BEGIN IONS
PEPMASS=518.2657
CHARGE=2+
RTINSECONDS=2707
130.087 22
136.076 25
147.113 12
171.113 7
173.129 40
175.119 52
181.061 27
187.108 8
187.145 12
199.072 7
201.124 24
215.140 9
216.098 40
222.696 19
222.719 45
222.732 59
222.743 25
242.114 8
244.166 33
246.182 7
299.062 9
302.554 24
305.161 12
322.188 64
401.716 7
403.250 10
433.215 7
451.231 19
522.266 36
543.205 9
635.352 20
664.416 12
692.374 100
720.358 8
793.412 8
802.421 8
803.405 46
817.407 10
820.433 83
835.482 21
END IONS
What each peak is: 175.12 -> y1 +R | 322.19 -> y2 +F | 451.23 -> y3 +E | 522.27 -> y4 +A | 635.35 -> y5 +L | 692.37 -> y6 +G | 820.43 -> y7 +Q | 216.10 -> b2 +SQ | 305.16 -> y2-17 | 802.42 -> y7-18 | 803.41 -> y7-17 | 401.72 -> y7-18(2+) | 199.07 -> b2-17 | 171.11 -> internal-GL
Sequence: SQQGLAEFR (near certain)
Mods: none | Formula: C44H70N14O15 | Monoisotopic mass: 1034.5145 Da | Intensity explained: 50% | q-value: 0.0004 | Protein match: Receptor-like protein kinase HERK 1 (KK1_014008, A0A151SUX0) | Taxon: Cajanus cajan | Precursor neutral mass: 1034.517 Da

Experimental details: The sample under study is from Cajanus cajan. Sample details: material: leaf. Digestion: trypsin. Tandem mass spectra were obtained on Q Exactive HF.